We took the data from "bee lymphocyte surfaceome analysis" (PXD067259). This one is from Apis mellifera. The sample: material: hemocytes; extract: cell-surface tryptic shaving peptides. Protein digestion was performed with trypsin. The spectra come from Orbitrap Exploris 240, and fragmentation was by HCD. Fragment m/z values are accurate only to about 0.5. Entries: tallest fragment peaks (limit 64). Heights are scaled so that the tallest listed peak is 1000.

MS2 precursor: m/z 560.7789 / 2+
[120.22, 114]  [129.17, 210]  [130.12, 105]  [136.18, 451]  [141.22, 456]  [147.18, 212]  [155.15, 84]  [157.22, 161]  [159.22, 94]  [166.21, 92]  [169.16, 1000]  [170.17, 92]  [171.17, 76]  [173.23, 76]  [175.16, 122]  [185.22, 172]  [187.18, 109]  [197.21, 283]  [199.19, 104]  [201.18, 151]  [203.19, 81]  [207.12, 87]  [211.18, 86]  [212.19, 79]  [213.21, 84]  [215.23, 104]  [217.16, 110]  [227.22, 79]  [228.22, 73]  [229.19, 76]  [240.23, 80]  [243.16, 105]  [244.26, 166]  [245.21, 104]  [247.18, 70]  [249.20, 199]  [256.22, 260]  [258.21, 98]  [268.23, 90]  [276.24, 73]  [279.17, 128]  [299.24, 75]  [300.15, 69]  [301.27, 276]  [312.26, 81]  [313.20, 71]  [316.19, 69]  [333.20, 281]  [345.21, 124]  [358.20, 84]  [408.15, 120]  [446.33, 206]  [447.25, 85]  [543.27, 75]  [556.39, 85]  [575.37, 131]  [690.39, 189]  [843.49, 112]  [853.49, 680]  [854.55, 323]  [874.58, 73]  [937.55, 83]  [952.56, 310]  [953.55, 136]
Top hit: APVYDELGEK
Estimated probability: 0.99
Modified residues: none
Elemental formula: C50H77N11O18
Mass error: -1.4 ppm
Intensity explained: 50%
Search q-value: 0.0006
Species: Apis mellifera
Peptide ends: one end was not made by the enzyme
Residues whose order the peaks leave open: A1-P2
Annotated peaks: 169.16 [b2], 853.49 [y7], 141.22 [a2], 136.18 [immonium Y], 854.55 [y7 isotope], 952.56 [y8], 333.20 [y3], 147.18 [y1], 129.17 [y1-H2O], 446.33 [y4], 690.39 [y6], 953.55 [y8 isotope], 575.37 [y5], 258.21 [y2-H2O], 268.23 [b3], 447.25 [y4 isotope], 240.23 [a3], 276.24 [y2], 316.19 [y3-NH3]